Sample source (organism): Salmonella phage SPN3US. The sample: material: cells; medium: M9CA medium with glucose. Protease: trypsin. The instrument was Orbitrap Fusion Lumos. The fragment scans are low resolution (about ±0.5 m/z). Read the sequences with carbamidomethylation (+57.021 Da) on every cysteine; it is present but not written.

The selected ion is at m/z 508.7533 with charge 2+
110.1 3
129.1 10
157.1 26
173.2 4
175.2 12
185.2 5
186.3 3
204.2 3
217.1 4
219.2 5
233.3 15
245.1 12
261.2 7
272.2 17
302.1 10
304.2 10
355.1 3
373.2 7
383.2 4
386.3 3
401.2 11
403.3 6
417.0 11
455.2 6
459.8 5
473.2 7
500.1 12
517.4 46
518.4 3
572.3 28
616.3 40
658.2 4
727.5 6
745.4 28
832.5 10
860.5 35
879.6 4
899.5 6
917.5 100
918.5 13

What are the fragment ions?
129.1 [a2] | 157.1 [b2] | 175.2 [y1] | 272.2 [b3] | 304.2 [y2] | 383.2 [b4-H2O] | 386.3 [y3-NH3] | 401.2 [b4] | 403.3 [y3] | 517.4 [y4] | 518.4 [y4 13C] | 616.3 [y5] | 727.5 [y6-H2O] | 745.4 [y6] | 860.5 [y7] | 899.5 [y8-H2O] | 917.5 [y8] | 918.5 [y8 13C]

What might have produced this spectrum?
VGDEVNVER (confidence 99%)

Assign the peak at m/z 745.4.
m/z 745.4 corresponds to y6, i.e. the last 6 residues (EVNVER), charge 1+.

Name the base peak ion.
Peak at m/z 917.5, assigned y8: the last 8 residues (GDEVNVER), charge 1+.